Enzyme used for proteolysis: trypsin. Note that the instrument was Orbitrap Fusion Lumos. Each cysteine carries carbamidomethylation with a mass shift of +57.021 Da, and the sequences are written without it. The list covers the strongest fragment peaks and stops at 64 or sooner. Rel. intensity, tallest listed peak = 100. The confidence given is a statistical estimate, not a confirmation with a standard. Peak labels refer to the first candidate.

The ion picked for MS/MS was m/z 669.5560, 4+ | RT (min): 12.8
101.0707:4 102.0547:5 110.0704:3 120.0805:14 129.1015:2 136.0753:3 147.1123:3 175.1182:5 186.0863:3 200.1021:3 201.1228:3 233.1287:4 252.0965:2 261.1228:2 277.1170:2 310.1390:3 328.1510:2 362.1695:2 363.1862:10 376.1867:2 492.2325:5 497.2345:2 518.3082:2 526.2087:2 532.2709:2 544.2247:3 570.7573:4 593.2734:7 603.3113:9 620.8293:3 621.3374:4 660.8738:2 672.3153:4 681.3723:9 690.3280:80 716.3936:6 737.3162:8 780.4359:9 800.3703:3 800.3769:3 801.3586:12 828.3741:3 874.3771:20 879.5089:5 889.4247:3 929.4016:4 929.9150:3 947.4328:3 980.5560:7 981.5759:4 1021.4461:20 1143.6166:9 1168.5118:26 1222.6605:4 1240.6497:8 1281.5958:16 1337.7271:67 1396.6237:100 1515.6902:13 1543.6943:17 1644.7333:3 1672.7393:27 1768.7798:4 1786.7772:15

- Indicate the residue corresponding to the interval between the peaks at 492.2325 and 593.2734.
  Gap: 101.0409 | Match: threonine (T) | Residue mass: 101.0477

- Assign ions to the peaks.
  147.1123 [y1 +K]; 363.1862 [y3 +SE]; 492.2325 [y4 +E]; 593.2734 [y5 +T]; 690.3280 [y6 +P]; 889.4247 [y8 +AQ]; 737.3162 [b7]; 874.3771 [b8 +H]; 1021.4461 [b9 +F]; 1168.5118 [b10 +F]; 1281.5958 [b11 +L]; 1396.6237 [b12 +D]; 1543.6943 [b13 +F]; 1672.7393 [b14 +E]; 1786.7772 [b15 +N]; 929.4016 [b16++ +A]; 129.1015 [y1-H2O]; 672.3153 [y6-H2O]; 800.3769 [y7-H2O]; 801.3586 [y7-NH3]; 1768.7798 [b15-H2O]; 201.1228 [a2]; 1515.6902 [a13]; 1644.7333 [a14]; 186.0863 [internal NA]; 200.1021 [internal AQ]; 277.1170 [internal FE]; 310.1390 [internal PTE-H2O]; 328.1510 [internal PTE]; 376.1867 [internal FLD]; 544.2247 [internal PTESE]; 101.0707 [Q immonium]; 102.0547 [E immonium]; 110.0704 [H immonium]; 120.0805 [F immonium]

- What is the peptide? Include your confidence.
  DIDHNAAHFFLDFENAQPTESEK
How sure: 0.99

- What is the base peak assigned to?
  The identity of the m/z 1396.6237 peak is b12: the first 12 residues (DIDHNAAHFFLD), charge 1+.

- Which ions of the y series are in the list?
  y1, y3, y4, y5, y6 and y8.

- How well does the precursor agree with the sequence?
  Calculated m/z: 669.5557; error: +0.5 ppm.

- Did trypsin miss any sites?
  No.